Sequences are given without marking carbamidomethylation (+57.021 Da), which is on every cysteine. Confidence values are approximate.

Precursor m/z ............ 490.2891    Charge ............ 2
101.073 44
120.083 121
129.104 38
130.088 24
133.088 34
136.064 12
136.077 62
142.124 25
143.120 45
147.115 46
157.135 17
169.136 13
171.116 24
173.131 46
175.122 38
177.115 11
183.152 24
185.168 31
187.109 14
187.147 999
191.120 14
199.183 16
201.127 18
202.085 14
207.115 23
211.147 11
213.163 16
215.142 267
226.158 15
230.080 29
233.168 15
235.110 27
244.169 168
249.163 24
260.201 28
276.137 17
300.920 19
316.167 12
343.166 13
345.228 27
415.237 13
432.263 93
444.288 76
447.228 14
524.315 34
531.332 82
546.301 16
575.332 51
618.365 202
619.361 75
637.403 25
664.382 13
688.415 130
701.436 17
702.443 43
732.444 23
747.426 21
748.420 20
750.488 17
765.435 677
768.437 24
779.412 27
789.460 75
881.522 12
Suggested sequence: TIFSVSGLR, probability 99%
Calculated mass: 978.5498 Da; Matched intensity: 63%; Cleavages seen: 6 of 8; Species: Carnobacterium maltaromaticum; Precursor neutral mass: 978.564 Da
Peak identities: 120.08 (Imm-F), 143.12 (internal GL-CO), 171.12 (internal GL), 175.12 (y1), 187.11 (internal SV), 187.15 (a2), 207.12 (internal FS-CO), 215.14 (b2), 235.11 (internal FS), 345.23 (y3), 415.24 (y4-NH3), 432.26 (y4), 531.33 (y5), 618.37 (y6), 747.43 (y7-H2O), 765.44 (y7)

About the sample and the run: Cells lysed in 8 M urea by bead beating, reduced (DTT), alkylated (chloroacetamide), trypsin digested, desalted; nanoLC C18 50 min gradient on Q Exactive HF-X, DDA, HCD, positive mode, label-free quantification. Recorded for this sample: material: bacterial cells; medium: meat simulation medium; time: exponential growth phase. Proteolysis: trypsin. Data were collected with HCD fragmentation on Q Exactive HF-X.